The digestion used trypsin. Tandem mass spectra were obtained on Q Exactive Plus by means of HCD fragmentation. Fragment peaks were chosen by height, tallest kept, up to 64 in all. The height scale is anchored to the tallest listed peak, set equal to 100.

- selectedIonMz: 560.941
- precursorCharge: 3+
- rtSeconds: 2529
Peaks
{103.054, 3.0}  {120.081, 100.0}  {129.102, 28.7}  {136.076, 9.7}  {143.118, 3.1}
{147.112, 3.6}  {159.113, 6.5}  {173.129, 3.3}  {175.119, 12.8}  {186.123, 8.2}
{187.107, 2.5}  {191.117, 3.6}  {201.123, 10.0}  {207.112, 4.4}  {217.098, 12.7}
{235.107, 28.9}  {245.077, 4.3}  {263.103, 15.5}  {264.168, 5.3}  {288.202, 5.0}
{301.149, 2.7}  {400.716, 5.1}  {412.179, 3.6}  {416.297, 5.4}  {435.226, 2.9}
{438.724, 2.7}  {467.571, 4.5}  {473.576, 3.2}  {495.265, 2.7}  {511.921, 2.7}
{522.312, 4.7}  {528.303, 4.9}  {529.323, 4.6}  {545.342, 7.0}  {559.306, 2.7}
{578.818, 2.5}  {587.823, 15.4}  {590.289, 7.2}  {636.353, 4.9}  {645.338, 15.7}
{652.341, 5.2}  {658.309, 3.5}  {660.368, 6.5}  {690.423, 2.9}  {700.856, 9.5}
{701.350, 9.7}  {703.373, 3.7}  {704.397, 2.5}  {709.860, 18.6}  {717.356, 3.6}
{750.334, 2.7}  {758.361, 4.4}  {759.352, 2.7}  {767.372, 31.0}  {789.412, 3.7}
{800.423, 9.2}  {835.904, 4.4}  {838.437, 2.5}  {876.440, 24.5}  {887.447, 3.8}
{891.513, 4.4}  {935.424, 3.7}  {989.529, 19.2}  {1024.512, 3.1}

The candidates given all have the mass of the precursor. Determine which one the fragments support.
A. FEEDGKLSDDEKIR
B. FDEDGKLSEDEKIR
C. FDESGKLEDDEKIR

Answer: B
Tally of matched b and y ions: 6 for A, 16 for B and 9 for C.

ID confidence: 99%
Peaks accounted for: 175.12 -> y1 | 288.20 -> y2 | 416.30 -> y3 | 545.34 -> y4 | 660.37 -> y5 | 789.41 -> y6 | 876.44 -> y7 | 438.72 -> y7²⁺ | 989.53 -> y8 | 495.27 -> y8²⁺ | 559.31 -> y9²⁺ | 587.82 -> y10²⁺ | 645.34 -> y11²⁺ | 709.86 -> y12²⁺ | 473.58 -> y12³⁺ | 767.37 -> y13²⁺ | 511.92 -> y13³⁺ | 263.10 -> b2 | 264.17 -> y4-H2O²⁺ | 578.82 -> y10-H2O²⁺ | 700.86 -> y12-H2O²⁺ | 701.35 -> y12-NH3²⁺ | 758.36 -> y13-H2O²⁺ | 235.11 -> a2 | 173.13 -> int(LS-CO) | 186.12 -> int(GK) | 201.12 -> int(LS) | 245.08 -> int(DE) | 301.15 -> int(DGK) | 120.08 -> imm F